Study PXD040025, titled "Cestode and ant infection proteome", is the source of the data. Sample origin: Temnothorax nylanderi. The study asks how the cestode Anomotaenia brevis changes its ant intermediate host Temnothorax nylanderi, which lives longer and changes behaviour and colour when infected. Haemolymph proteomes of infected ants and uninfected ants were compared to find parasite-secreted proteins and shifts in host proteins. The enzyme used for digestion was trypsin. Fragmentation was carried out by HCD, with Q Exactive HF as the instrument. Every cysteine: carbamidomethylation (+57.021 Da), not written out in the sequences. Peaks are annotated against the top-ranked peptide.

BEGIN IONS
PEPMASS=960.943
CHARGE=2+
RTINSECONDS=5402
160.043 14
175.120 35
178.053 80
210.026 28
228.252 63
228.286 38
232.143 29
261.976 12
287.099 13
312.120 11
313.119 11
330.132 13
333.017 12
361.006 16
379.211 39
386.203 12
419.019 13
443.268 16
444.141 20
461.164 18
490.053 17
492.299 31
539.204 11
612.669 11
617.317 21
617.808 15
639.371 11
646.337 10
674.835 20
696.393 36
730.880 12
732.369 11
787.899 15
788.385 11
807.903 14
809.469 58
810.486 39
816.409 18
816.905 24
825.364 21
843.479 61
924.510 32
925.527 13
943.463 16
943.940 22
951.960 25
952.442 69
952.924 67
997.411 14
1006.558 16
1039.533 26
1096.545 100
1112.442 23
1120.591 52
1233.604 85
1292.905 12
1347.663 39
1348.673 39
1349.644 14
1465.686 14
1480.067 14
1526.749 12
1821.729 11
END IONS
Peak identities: 175.12 y1, 232.14 y2, 379.21 y3, 492.30 y4, 639.37 y5, 696.39 y6, 809.47 y7, 924.51 y8, 1039.53 y9, 1096.55 y10, 1233.60 y11, 617.32 y11++, 1347.66 y12, 730.88 y13++, 787.90 y14++, 816.41 y15++, 461.16 b5, 825.36 b8, 997.41 b10, 1112.44 b11, 807.90 y15-NH3++, 444.14 b5-NH3, 951.96 precursor-H2O++, 952.44 precursor-NH3++, 816.91 y15++ M+1, 1348.67 y12 M+1
Candidate: SSDGNLNHGDDLGFIFGR (99%)
PTMs: none
Monoisotopic mass: 1919.8762 Da
Backbone bonds with an ion: 15 of 17
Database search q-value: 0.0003
Measured neutral mass: 1919.871 Da